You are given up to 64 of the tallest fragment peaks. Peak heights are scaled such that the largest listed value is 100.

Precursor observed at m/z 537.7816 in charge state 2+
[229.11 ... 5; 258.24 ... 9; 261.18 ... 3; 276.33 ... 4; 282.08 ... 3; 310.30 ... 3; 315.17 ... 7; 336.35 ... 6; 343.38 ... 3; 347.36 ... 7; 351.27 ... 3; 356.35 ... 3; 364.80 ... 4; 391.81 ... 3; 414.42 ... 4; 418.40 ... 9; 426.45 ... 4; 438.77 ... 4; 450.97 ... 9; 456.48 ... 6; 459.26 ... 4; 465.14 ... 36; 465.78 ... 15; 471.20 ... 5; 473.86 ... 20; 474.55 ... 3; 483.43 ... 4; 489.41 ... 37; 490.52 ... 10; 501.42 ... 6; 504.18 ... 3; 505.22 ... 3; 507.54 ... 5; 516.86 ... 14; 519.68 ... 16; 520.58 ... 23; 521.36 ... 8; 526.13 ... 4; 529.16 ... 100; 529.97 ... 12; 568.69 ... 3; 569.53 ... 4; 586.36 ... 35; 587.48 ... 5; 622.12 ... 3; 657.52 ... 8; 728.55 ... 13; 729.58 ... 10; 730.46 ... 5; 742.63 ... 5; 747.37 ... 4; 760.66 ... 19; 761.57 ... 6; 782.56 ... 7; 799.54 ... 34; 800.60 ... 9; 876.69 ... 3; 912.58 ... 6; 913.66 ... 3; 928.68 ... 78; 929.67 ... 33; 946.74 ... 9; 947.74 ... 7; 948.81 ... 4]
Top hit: KADRDAAAEK
Posterior probability: 99%
PTMs: none; Formula: C43H75N15O17; Precursor error: +2.0 ppm; Intensity explained: 68%; From protein: Precursor of the S-layer proteins (slpA, Q183M8); Precursor neutral mass: 1073.549 Da
Labelled peaks: parent-H2O^2 = 529.16 | b9 = 928.68 | y5 = 489.41 | b9^2 or y9-H2O^2 = 465.14 | b5 = 586.36 | b8 = 799.54 | b9+i = 929.67 | y9^2 = 473.86 | y7 = 760.66 | b7 = 728.55 | y5+i = 490.52 | y9 = 946.74 | y2-H2O = 258.24 | y4 = 418.40 | b8+i = 800.60 | b6 = 657.52 | b8-NH3 = 782.56 | y3 = 347.36 | y9+i = 947.74 | y7+i = 761.57 | y7-H2O = 742.63 | y2 = 276.33 | b5-NH3 = 569.53

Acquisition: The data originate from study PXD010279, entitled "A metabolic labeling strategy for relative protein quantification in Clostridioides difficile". The biological material was derived from Clostridioides difficile 630. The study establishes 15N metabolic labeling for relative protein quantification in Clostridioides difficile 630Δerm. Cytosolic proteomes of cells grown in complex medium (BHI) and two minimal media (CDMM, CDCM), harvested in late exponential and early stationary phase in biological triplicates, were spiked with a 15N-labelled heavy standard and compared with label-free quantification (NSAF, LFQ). The enzyme used for digestion was trypsin. The measurements used LTQ Orbitrap Velos as the mass spectrometer and CID for fragmentation. MS2 resolution: low (0.5 m/z tolerance).